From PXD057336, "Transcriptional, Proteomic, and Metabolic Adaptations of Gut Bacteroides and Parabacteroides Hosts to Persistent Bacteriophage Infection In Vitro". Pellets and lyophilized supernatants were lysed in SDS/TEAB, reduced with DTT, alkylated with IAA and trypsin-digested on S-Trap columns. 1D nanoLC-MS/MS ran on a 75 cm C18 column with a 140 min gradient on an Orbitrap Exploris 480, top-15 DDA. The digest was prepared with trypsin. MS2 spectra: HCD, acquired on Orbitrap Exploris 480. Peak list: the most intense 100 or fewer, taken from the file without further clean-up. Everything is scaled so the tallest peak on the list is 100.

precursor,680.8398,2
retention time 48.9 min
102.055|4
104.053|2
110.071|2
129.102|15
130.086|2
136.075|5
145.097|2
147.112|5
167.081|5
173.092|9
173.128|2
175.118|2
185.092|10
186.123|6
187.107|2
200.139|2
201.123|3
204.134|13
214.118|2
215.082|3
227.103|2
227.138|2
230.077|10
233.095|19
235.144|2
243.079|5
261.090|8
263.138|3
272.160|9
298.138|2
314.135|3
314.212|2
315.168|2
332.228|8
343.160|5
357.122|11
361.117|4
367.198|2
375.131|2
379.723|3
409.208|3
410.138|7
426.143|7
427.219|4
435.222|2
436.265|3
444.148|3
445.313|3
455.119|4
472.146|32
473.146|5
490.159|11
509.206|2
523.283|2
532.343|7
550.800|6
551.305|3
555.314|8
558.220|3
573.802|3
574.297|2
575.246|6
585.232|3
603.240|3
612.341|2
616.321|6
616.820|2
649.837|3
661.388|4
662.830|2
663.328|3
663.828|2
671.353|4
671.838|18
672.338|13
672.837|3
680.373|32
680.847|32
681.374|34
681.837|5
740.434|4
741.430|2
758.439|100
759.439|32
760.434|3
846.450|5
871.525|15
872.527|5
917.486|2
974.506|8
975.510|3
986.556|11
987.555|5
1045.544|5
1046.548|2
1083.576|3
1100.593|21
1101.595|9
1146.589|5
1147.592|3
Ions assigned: 147.112: y1, 204.134: y2, 332.228: y3, 445.313: y4, 532.343: y5, 661.388: y6, 758.439: y7, 379.723: y7²⁺, 871.525: y8, 436.265: y8²⁺, 986.556: y9, 1100.593: y10, 550.800: y10²⁺, 616.321: y11²⁺, 261.090: b2, 375.131: b3, 490.159: b4, 603.240: b5, 129.102: y1-H2O, 130.086: y1-NH3, 186.123: y2-H2O, 187.107: y2-NH3, 740.434: y7-H2O, 1083.576: y10-NH3, 243.079: b2-H2O, 357.122: b3-H2O, 472.146: b4-H2O, 585.232: b5-H2O, 102.055: a1, 233.095: a2, 575.246: a5, 671.838: precursor-H2O²⁺, 173.128: int SL-CO, 201.123: int SL, 227.103: int PE, 230.077: int ND, 314.135: int PES, 343.160: int NDL, 361.117: int MND, 427.219: int LPES, 555.314: int PESLK, 104.053: Imm-M, 473.146: b4-H2O 13C, 551.305: y10²⁺ 13C, 616.820: y11²⁺ 13C, 672.338: precursor-H2O²⁺ 13C, 672.837: precursor-H2O²⁺ 13C2, 759.439: y7 13C, 872.527: y8 13C, 987.555: y9 13C, 1101.595: y10 13C
Matches:
#1 EMNDLPESLKGK	very strong, 99%
Mods: none; Theoretical neutral mass: 1359.6704 Da; Error: -3.9 ppm; Matched intensity: 65%; Backbone bonds with an ion: 11 of 11; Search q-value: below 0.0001; Protein's organism: Bacteroides intestinalis; Order not fixed by the main ion series: none